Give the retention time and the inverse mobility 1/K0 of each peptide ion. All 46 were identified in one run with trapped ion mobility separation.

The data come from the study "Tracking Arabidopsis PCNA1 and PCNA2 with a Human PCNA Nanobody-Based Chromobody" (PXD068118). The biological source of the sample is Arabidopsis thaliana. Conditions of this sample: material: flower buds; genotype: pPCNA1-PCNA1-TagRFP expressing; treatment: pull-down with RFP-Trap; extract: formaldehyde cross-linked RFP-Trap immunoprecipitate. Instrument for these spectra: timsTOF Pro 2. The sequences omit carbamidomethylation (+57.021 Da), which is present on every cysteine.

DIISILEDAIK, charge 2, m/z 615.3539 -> 1/K0 0.923, RT 79.8 min
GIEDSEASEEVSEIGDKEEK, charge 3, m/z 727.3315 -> 1/K0 0.977, RT 29.0 min
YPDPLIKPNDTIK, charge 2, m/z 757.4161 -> 1/K0 1.033, RT 36.6 min
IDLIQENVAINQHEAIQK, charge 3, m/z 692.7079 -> 1/K0 0.930, RT 44.0 min
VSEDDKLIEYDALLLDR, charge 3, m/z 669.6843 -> 1/K0 0.846, RT 65.1 min
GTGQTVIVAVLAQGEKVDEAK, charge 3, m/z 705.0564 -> 1/K0 0.971, RT 62.2 min
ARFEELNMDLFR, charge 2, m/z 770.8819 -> 1/K0 1.027, RT 60.9 min
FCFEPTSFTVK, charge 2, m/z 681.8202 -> 1/K0 0.931, RT 58.8 min
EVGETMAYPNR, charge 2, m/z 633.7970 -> 1/K0 0.901, RT 18.5 min
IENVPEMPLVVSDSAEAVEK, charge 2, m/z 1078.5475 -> 1/K0 1.211, RT 63.4 min
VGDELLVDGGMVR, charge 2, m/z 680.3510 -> 1/K0 0.949, RT 48.3 min
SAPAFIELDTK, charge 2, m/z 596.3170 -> 1/K0 0.884, RT 46.8 min
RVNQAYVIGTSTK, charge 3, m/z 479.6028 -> 1/K0 0.779, RT 17.7 min
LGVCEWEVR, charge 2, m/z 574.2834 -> 1/K0 0.879, RT 40.6 min
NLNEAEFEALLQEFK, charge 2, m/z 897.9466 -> 1/K0 1.086, RT 76.6 min
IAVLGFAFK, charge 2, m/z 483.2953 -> 1/K0 0.818, RT 68.9 min
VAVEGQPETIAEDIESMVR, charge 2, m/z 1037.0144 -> 1/K0 1.172, RT 75.2 min
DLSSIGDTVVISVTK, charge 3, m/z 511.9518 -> 1/K0 0.837, RT 65.6 min
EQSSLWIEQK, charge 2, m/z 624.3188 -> 1/K0 0.931, RT 33.6 min
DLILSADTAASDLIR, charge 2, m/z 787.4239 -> 1/K0 1.030, RT 69.6 min
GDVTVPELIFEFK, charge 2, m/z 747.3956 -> 1/K0 0.992, RT 76.2 min
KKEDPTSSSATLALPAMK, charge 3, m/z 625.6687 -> 1/K0 0.887, RT 34.5 min
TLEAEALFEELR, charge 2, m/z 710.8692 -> 1/K0 0.948, RT 70.6 min
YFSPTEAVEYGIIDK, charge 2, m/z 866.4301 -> 1/K0 1.069, RT 63.0 min
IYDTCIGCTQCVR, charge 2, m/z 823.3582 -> 1/K0 1.036, RT 25.5 min
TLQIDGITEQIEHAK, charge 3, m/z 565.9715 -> 1/K0 0.833, RT 51.7 min
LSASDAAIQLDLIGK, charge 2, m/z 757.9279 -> 1/K0 1.011, RT 62.8 min
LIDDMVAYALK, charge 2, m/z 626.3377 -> 1/K0 0.932, RT 62.9 min
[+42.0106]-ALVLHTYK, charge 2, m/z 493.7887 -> 1/K0 0.855, RT 42.0 min
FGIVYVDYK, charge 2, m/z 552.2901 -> 1/K0 0.876, RT 49.8 min
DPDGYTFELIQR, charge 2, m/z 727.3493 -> 1/K0 0.977, RT 54.1 min
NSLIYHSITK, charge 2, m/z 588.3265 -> 1/K0 0.899, RT 21.9 min
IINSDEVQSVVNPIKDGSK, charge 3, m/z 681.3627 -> 1/K0 0.947, RT 42.2 min
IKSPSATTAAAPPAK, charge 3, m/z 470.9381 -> 1/K0 0.808, RT 13.3 min
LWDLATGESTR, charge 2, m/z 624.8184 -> 1/K0 0.923, RT 41.0 min
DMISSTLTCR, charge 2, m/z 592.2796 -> 1/K0 0.896, RT 34.8 min
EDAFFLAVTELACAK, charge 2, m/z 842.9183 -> 1/K0 1.078, RT 77.2 min
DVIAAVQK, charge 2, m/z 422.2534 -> 1/K0 0.782, RT 20.0 min
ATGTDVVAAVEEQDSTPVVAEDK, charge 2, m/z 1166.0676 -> 1/K0 1.213, RT 46.2 min
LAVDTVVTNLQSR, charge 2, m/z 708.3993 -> 1/K0 0.971, RT 47.4 min
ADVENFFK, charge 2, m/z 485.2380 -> 1/K0 0.807, RT 41.5 min
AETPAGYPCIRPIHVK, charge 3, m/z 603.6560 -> 1/K0 0.825, RT 31.0 min
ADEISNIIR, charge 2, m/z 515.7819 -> 1/K0 0.841, RT 36.3 min
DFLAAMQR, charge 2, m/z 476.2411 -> 1/K0 0.817, RT 41.4 min
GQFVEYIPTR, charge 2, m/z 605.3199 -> 1/K0 0.893, RT 39.9 min
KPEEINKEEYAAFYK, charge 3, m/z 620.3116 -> 1/K0 0.862, RT 25.4 min